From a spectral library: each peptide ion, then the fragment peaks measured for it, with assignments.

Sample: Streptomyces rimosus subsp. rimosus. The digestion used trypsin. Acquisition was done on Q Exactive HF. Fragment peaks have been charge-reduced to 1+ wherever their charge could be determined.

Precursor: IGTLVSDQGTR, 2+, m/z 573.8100
84.045 114 imm. Q-NH3
84.082 133
86.097 999 imm. L/I
87.056 57
101.072 113 imm. Q
102.056 68
104.054 64
110.072 423
112.088 84 imm. R-NH3
115.087 69
120.081 87
129.103 325
130.087 63
136.076 61
143.118 76 a2
147.113 202
158.093 152 y1-NH3
159.077 105 int GT
169.097 53
169.134 106
171.113 175 b2
173.129 251
175.119 678 y1
185.129 131
185.165 65 int LV-CO
187.145 182 int TL-CO
197.129 97 int TL-H2O
200.139 59
201.124 152
204.135 70
213.161 72 int LV
215.140 189 int TL
226.155 103
228.134 104
229.117 101
243.133 57
254.150 290 b3-H2O
258.143 54
261.155 174
272.160 288 b3
286.140 52
288.204 122
314.178 124
328.196 67
329.184 99
332.191 98
339.240 114
372.190 70
458.310 165
461.247 370 y4
474.270 57
555.328 113
556.314 283
576.276 87 y5
601.334 101
663.307 689 y6
676.381 61
762.375 724 y7
792.452 77
875.460 212 y8
947.536 145
976.509 61 y9
1033.533 246 y10
1046.498 125
Conf.: secure

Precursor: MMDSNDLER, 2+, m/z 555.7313
84.082 87
86.097 244 imm. L/I
101.072 47
104.054 672 imm. M
110.072 249
112.088 45 imm. R-NH3
115.087 36
120.081 38
129.103 122
130.087 48
136.076 42
142.069 130
145.098 44
147.113 117
158.093 40 y1-NH3
173.093 50
173.129 33
175.120 438 y1
185.165 61
187.091 473
190.073 89
195.076 71
201.124 29
209.104 255
213.087 133
213.160 311
226.155 84
231.098 31
235.094 328 a2
238.119 52
244.166 999
247.075 28 int MD
248.116 41
263.089 60 b2
266.113 51
284.125 74
286.138 46
294.183 78
302.136 56
304.162 39 y2
312.167 42
312.227 46
343.239 107
409.211 33
417.246 159 y3
432.136 29 int DSND
456.292 85
520.228 36
527.328 64
532.277 46 y4
538.239 38
624.300 40
646.318 56 y5
733.349 328 y6
738.342 70
809.382 94
825.439 29
830.355 34
831.353 47 y7-NH3
833.445 29
848.376 671 y7
880.418 39
902.472 57
979.417 289 y8
Conf.: secure